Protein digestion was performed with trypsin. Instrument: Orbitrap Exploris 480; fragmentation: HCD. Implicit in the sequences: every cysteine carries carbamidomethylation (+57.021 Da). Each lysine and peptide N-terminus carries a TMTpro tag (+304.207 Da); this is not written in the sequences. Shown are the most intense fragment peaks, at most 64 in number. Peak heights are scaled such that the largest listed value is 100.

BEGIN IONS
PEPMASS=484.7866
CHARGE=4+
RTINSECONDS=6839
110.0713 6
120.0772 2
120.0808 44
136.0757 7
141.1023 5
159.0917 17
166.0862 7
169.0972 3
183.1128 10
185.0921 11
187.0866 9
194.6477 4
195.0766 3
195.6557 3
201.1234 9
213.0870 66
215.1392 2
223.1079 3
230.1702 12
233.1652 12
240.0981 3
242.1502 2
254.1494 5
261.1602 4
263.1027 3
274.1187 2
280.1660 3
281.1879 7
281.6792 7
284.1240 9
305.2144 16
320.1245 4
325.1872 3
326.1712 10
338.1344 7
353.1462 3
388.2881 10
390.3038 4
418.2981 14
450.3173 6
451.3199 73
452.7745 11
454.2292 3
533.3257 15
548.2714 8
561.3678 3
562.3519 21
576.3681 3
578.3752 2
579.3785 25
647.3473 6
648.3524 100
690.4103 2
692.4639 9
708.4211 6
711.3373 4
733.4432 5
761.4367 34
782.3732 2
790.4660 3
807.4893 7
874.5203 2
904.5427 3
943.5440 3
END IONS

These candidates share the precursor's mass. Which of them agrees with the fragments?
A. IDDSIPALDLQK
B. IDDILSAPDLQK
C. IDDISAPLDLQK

B (IDDILSAPDLQK).

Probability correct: 0.99
Ion assignments: {"648.35": "b3", "451.32": "y1", "213.09": "internal PD", "761.44": "b4", "579.38": "y2", "562.35": "y2-NH3", "305.21": "whole tag", "533.33": "b2", "418.30": "b1", "185.09": "internal PD-CO", "452.77": "y5++", "183.11": "internal LS-H2O", "326.17": "internal PDL", "201.12": "internal LS", "692.46": "y3", "284.12": "internal APD", "281.68": "y2-NH3++", "807.49": "y4", "141.10": "internal AP-CO", "733.44": "a4", "390.30": "a1", "454.23": "internal PDLQ", "904.54": "y5", "561.37": "y2-H2O", "943.54": "b6-H2O", "169.10": "internal AP", "790.47": "y4-NH3", "874.52": "b5", "242.15": "internal LQ"}